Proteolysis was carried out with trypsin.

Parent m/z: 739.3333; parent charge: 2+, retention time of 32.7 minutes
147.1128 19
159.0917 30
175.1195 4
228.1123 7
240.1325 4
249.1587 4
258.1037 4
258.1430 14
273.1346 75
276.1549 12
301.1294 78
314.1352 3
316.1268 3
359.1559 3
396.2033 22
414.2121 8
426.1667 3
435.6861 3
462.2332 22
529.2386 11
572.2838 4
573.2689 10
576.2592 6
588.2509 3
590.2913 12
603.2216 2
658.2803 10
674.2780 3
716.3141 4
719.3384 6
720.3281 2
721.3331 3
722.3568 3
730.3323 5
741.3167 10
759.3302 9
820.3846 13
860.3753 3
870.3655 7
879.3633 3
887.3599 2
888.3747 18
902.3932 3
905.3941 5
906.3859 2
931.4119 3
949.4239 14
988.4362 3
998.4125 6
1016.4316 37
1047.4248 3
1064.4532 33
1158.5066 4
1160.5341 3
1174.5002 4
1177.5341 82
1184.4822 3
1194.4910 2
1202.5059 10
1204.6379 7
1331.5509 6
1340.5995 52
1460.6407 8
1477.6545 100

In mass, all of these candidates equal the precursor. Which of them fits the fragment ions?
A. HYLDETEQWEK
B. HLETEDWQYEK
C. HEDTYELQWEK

Which one? A, HYLDETEQWEK.

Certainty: very high
Identified fragments: p = 1477.6545, y9 = 1177.5341, b2 = 301.1294, a2 = 273.1346, y10 = 1340.5995, b8 = 1016.4316, y8 = 1064.4532, imm. W = 159.0917, y3 = 462.2332, b3-H2O = 396.2033, y1 = 147.1128, b7 = 888.3747, y7 = 949.4239, y2-H2O = 258.1430, y6 = 820.3846, y4 = 590.2913, y2 = 276.1549, b4 = 529.2386, y4-NH3 = 573.2689, b6-H2O = 741.3167, b9 = 1202.5059, b5 = 658.2803, b6 = 759.3302, b3 = 414.2121, b7-H2O = 870.3655, b10 = 1331.5509, b8-H2O = 998.4125, y5 = 719.3384, p-H2O++ = 730.3323, y4-H2O = 572.2838, b7-H2O++ = 435.6861, a7 = 860.3753, y7-H2O = 931.4119, a8 = 988.4362, internal WE = 316.1268, internal TEQ = 359.1559, y8-NH3 = 1047.4248